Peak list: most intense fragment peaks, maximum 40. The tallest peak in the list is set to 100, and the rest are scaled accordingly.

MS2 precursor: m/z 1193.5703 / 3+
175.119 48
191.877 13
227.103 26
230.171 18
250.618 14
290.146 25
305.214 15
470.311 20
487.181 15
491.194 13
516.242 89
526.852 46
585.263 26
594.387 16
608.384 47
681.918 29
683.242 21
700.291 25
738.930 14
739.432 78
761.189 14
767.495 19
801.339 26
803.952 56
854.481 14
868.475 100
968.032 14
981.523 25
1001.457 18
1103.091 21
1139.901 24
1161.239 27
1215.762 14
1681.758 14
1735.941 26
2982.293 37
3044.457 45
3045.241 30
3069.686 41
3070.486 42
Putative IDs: {"(+304.21)-K(+304.21)TTLYFDEEPELEM(+15.99)ESLTDS(+79.97)PEDR": "confident"}
Modified residues: a TMTpro tag on the N-terminus, a TMTpro tag on K1, oxidation on M14 and phosphorylation on S20; Calculated mass: 3577.6556 Da; Observed mass: 3577.689 Da; Residues the ladder does not order: K1-T3, P10-E11, L12-D19, P21-E22
Marked peaks:
175.12 y_1
227.10 int(EP)
290.15 y_2
305.21 whole tag
470.31 b_3++
516.24 y_4
526.85 b_4++
585.26 y_5-H3PO4
608.38 b_5++
681.92 b_6++
683.24 y_5
700.29 y_6-H3PO4
739.43 b_7++
801.34 y_7-H3PO4
803.95 b_8++
868.48 b_9++
981.52 b_11++
1001.46 y_9-H3PO4
1215.76 b_5
1735.94 b_9

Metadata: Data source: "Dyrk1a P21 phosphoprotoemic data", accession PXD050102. The sample under study is from Mus musculus. Enzymatic digestion was performed using trypsin. Peptides were fragmented with HCD and the spectra were recorded on Orbitrap Fusion.